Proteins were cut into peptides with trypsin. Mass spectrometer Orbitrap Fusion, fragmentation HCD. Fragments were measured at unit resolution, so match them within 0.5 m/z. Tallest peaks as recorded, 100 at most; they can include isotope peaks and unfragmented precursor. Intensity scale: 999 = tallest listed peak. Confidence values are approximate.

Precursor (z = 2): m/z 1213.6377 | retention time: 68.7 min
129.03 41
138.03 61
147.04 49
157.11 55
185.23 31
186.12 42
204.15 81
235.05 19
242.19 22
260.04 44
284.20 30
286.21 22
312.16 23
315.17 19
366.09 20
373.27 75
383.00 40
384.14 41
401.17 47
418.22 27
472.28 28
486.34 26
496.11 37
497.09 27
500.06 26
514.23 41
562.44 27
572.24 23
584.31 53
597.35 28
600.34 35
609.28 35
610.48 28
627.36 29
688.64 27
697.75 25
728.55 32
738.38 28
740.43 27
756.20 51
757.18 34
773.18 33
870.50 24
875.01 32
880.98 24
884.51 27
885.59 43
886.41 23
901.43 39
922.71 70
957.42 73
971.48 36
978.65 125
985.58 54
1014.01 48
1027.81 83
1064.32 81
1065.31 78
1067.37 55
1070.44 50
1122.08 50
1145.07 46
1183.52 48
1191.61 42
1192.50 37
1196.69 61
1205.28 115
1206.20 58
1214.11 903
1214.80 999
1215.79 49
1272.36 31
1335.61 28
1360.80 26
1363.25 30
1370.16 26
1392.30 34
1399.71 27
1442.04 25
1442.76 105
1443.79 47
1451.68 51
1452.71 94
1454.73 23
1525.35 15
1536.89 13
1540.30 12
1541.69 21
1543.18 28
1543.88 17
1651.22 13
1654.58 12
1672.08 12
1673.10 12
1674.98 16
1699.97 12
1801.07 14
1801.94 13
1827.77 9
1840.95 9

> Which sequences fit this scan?
ALDTLLEQTPKEDDEQQVIIK - confident, 99%

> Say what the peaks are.
129.03 y1-18 | 147.04 y1 | 157.11 a2 | 185.23 b2 | 242.19 y2-18 | 260.04 y2 | 373.27 y3 | 401.17 b4 | 472.28 y4 | 486.34 a5 | 496.11 b5-18 | 514.23 b5 | 600.34 y5 | 609.28 b6-18 | 627.36 b6 | 728.55 y6 | 738.38 b7-18 | 756.20 b7 | 884.51 b8 | 985.58 b9 | 1014.01 y17^2 | 1064.32 y18^2 | 1454.73 b13

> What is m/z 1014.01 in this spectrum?
The peak at m/z 1014.01 is the ion y17^2, which here means the last 17 residues (LLEQTPKEDDEQQVIIK), charge 2+.

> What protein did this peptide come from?
DmX-like protein 2 (Dmxl2, Q8BPN8), residues 1810 to 1830.

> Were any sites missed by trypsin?
The missed-cleavage count is 1, with no cut after K11.

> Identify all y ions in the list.
y1, y2, y3, y4, y5, y6, y17 and y18.